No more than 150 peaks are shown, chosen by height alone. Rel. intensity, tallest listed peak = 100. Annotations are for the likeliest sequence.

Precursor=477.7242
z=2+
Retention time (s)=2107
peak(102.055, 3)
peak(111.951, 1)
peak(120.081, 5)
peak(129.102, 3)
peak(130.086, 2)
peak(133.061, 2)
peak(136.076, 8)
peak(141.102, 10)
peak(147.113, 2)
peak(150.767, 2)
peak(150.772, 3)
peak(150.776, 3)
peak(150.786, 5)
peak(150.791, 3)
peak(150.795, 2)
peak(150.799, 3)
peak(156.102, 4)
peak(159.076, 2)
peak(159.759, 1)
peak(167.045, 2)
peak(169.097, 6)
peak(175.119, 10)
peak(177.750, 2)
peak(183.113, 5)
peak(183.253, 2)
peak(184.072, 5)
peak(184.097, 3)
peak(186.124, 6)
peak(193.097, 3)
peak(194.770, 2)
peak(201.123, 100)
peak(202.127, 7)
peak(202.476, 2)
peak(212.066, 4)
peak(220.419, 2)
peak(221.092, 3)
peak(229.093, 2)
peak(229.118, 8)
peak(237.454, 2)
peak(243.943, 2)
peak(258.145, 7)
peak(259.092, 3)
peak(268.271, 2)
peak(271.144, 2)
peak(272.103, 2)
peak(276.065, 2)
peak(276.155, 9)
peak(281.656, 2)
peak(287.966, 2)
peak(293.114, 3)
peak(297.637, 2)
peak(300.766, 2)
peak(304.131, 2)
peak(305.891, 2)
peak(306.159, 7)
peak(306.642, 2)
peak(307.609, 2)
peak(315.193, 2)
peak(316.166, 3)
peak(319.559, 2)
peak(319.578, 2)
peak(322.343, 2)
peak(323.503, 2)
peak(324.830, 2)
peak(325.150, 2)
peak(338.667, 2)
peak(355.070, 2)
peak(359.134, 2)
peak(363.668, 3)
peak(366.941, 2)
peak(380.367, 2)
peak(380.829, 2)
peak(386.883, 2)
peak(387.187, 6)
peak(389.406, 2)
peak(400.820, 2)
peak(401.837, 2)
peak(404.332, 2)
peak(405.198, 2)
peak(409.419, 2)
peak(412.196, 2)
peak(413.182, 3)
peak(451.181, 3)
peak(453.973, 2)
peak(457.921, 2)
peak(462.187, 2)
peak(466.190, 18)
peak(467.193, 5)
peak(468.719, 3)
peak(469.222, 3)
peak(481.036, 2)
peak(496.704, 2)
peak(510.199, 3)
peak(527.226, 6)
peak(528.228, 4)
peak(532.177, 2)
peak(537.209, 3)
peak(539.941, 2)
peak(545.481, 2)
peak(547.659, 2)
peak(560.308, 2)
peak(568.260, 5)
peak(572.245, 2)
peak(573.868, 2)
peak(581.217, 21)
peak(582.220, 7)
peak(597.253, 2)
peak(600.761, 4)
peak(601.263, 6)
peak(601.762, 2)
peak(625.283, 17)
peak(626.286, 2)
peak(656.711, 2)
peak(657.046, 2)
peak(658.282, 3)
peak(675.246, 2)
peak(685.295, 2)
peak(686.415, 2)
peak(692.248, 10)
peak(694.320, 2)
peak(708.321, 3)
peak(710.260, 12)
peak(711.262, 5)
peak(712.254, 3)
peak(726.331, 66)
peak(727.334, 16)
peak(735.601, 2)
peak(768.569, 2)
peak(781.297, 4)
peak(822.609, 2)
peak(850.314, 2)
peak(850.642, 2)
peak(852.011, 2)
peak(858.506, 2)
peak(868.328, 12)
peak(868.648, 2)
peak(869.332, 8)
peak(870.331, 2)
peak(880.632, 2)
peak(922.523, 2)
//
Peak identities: [(147.113, "y1 +K"), (276.155, "y2 +E"), (405.198, "y3 +E"), (568.260, "y4 +Y"), (625.283, "y5 +G"), (726.331, "y6 +T"), (363.668, "y6²⁺"), (229.118, "b2 +DI"), (387.187, "b4 +TG"), (129.102, "y1-H2O"), (130.086, "y1-NH3"), (258.145, "y2-H2O"), (708.321, "y6-H2O"), (201.123, "a2"), (468.719, "precursor-H2O²⁺"), (159.076, "int. TG"), (193.097, "int. GY-CO"), (221.092, "int. GY"), (259.092, "int. EE"), (293.114, "int. YE"), (451.181, "int. TGYE"), (102.055, "imm. E"), (136.076, "imm. Y"), (202.127, "a2 13C"), (469.222, "precursor-H2O²⁺ 13C"), (626.286, "y5 13C"), (727.334, "y6 13C")]
Likeliest peptide: DITGYEEK
Probability correct: 0.99
PTMs: none
Error: -0.4 ppm
Bond coverage: 6 of 7
Protein match: CR019 protein (CHLRE_03g170450v5, Q84X78)
Residues: 101-108
Organism: Chlamydomonas reinhardtii
Order not shown by the fragments: D1-I2

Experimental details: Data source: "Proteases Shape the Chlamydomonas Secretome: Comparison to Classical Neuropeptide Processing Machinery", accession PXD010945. Material from Chlamydomonas reinhardtii was analysed. Experimental condition: material: soluble secretome of mating gametes; extract: SDS-PAGE gel slice, tryptic digest. Proteins were proteolysed with trypsin. The instrument was Orbitrap Fusion.